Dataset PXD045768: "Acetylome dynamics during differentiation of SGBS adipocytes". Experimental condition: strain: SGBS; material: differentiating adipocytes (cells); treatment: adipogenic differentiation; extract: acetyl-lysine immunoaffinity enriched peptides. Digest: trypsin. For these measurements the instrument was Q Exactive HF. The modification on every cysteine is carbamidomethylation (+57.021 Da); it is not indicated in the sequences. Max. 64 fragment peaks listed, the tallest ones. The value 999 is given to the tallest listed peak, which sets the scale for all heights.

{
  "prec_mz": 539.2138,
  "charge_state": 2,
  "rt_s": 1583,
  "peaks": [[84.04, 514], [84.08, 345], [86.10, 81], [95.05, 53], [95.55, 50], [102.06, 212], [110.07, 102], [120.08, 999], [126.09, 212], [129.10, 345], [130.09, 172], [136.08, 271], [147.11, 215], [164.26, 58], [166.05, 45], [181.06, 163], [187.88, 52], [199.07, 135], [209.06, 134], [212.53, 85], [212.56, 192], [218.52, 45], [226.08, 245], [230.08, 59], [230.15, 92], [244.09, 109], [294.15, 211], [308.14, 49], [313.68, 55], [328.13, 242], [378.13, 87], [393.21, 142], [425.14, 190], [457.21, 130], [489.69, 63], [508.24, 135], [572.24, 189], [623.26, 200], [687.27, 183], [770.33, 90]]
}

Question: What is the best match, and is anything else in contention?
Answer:
- ENFDDYM(ox)K, very high, 99%

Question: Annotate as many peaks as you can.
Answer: 84.04 -> imm E-H2O, 84.08 -> imm K-NH3, 102.06 -> a1, 120.08 -> imm F, 129.10 -> y1-H2O, 130.09 -> y1-NH3, 136.08 -> imm Y, 147.11 -> y1, 226.08 -> b2-H2O, 230.15 -> y2-CH4SO, 244.09 -> b2, 294.15 -> y2, 378.13 -> FDD internal, 393.21 -> y3-CH4SO, 457.21 -> y3, 508.24 -> y4-CH4SO, 572.24 -> y4, 623.26 -> y5-CH4SO, 687.27 -> y5

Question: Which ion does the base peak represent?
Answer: The peak at m/z 120.08 is the ion imm F, which here means the immonium ion of phenylalanine.